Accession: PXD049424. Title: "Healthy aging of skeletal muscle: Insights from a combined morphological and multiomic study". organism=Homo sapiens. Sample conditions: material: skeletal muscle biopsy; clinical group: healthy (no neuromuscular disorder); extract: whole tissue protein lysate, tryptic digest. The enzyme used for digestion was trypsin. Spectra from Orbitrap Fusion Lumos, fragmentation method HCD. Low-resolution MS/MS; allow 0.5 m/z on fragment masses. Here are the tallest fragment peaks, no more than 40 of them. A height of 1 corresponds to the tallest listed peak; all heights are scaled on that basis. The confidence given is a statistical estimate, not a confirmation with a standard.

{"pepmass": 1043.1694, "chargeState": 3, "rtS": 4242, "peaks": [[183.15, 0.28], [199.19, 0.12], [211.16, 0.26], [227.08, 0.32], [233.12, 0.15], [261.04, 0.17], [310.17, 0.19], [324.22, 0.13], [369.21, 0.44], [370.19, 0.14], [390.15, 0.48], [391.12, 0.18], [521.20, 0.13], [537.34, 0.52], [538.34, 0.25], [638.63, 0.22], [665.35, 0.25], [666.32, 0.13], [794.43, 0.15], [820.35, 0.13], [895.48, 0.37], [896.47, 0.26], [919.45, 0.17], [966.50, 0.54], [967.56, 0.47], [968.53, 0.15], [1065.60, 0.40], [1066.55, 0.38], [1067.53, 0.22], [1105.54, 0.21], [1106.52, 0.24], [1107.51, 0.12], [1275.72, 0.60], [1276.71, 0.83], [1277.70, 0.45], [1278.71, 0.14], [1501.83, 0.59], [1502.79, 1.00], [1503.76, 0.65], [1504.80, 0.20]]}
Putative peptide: VSAVNEYGVGEPYEMPEPIVATEQPAPPR via the M+1 peak
Probability: 0.40
Other possibilities: VSAVN[Deamidated]EYGVGEPYEMPEPIVATEQPAPPR, probability 0.05
Precursor neutral mass: 3126.486 Da (M+1 peak)
Marked peaks under the best match: 369.21 y3 | 370.19 y3 isotope | 537.34 y5 | 538.34 y5 isotope | 638.63 y12^2+ | 665.35 y6 | 666.32 y6 isotope | 794.43 y7 | 820.35 b8 | 895.48 y8 | 896.47 y8 isotope | 919.45 b9 | 966.50 y9 | 1065.60 y10 | 1105.54 b11 | 1275.72 y12 | 1501.83 y14